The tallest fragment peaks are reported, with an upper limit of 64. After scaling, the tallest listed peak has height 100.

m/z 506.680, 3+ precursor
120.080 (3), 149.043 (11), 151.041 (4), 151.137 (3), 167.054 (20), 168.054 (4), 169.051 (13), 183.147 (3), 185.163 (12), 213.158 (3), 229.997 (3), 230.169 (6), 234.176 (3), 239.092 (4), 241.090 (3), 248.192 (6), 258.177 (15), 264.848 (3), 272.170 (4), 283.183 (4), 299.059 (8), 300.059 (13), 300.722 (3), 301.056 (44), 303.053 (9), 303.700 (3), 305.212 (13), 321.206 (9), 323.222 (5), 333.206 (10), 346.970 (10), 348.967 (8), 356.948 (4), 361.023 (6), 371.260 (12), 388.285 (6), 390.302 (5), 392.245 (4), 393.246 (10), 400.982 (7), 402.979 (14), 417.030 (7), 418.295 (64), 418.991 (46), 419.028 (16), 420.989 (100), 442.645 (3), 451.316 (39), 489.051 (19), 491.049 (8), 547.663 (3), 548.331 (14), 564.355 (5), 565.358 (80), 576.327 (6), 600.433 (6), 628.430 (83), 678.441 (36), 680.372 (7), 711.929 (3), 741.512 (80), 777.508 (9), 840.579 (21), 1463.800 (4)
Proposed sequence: [TMTpro]-IPILVINK[TMTpro] (confident, 99%)
Modified residues: a TMTpro tag on the N-terminus and a TMTpro tag on K8
Molecular formula: C60[13C]14H130N12[15N]4O16
Share of listed intensity explained: 48%
Bond coverage: 6 of 7
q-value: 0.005
Ion assignments:
- 628.43: b3
- 741.51: b4
- 565.36: y2
- 418.30: b1
- 451.32: y1
- 678.44: y3
- 840.58: b5
- 548.33: y2-NH3
- 305.21: tag ion
- 185.16: internal LV-CO
- 777.51: y4
- 600.43: a3
- 390.30: a1
- 283.18: y2²⁺
- 213.16: internal LV

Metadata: The sample: fraction: 6. Enzyme used for proteolysis: trypsin. Note that fragmentation was by HCD.